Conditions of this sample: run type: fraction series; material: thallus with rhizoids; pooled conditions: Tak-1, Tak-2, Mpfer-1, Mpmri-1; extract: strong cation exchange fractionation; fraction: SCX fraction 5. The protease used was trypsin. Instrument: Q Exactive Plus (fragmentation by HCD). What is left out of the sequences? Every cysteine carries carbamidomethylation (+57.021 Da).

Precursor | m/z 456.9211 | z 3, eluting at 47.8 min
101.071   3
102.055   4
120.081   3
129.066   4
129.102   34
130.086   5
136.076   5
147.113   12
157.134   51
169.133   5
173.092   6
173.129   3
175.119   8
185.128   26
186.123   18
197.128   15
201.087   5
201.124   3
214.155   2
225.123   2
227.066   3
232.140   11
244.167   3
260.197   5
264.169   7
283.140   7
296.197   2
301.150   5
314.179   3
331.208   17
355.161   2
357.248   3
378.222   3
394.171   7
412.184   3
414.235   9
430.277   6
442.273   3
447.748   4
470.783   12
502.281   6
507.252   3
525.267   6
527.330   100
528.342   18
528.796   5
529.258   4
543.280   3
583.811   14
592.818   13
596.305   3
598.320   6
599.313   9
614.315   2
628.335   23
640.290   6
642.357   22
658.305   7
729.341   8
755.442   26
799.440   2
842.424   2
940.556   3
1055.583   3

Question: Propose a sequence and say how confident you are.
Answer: LAEDGKLDPVVGR
Certainty: 0.99
Other possibilities: none

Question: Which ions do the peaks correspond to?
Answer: 175.119 [y1 +R], 232.140 [y2 +G], 331.208 [y3 +V], 430.277 [y4 +V], 527.330 [y5 +P], 264.169 [y5++], 642.357 [y6 +D], 755.442 [y7 +L], 378.222 [y7++], 442.273 [y8++ +K], 940.556 [y9 +G], 470.783 [y9++], 1055.583 [y10 +D], 592.818 [y11++ +E], 628.335 [y12++ +A], 185.128 [b2 +LA], 614.315 [b6], 842.424 [b8 +LD], 314.179 [y3-NH3], 583.811 [y11-H2O++], 596.305 [b6-H2O], 157.134 [a2], 169.133 [internal PV-CO], 173.092 [internal AE-CO], 186.123 [internal GK], 197.128 [internal PV], 201.087 [internal AE], 296.197 [internal PVV], 301.150 [internal DGK], 414.235 [internal DGKL], 102.055 [imm. E]

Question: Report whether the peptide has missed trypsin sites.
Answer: n = 1; after K6.